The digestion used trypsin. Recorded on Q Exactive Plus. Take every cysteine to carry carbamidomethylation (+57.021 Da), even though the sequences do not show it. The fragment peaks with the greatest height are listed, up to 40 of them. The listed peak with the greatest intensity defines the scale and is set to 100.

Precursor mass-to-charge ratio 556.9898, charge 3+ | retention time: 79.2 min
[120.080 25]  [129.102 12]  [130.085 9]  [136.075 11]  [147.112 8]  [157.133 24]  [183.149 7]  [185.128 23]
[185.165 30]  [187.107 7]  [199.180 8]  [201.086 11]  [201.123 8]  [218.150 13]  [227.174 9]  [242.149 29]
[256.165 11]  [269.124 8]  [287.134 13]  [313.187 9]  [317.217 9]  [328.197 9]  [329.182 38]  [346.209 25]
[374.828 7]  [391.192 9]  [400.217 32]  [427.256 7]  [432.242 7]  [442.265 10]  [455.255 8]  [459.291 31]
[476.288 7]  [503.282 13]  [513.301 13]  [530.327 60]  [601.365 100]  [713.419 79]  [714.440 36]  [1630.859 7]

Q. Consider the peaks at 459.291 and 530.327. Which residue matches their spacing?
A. The residue matching the gap of 71.036 is alanine (A), residue mass 71.037.

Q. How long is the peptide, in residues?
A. The peptide is 16 residues long.

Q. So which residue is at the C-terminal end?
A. K = lysine.

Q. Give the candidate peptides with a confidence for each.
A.
1) ASQLIAEELLAAIQAK, 0.99

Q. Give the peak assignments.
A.
601.365	y(6)+
530.327	y(5)+
329.182	y(3)-NH3+
400.217	b(4)+
459.291	y(4)+
242.149	internal QL
346.209	y(3)+
157.133	internal IA-CO
185.128	internal IA
287.134	b(3)+
218.150	y(2)+
513.301	b(5)+
129.102	y(1)-H2O+
201.086	internal AE
256.165	internal LAA
442.265	y(4)-NH3+
130.085	y(1)-NH3+
313.187	internal AIQ
328.197	y(3)-H2O+
227.174	internal LI
201.123	y(2)-NH3+
147.112	y(1)+
269.124	b(3)-H2O+
199.180	internal LI-CO
427.256	internal LIAE

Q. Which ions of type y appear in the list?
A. y1, y2, y3, y4, y5 and y6.

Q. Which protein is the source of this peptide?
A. VPS9 domain-containing protein (PTTT1_LOCUS26865, A0A8J9SAQ3), residues 442 to 457.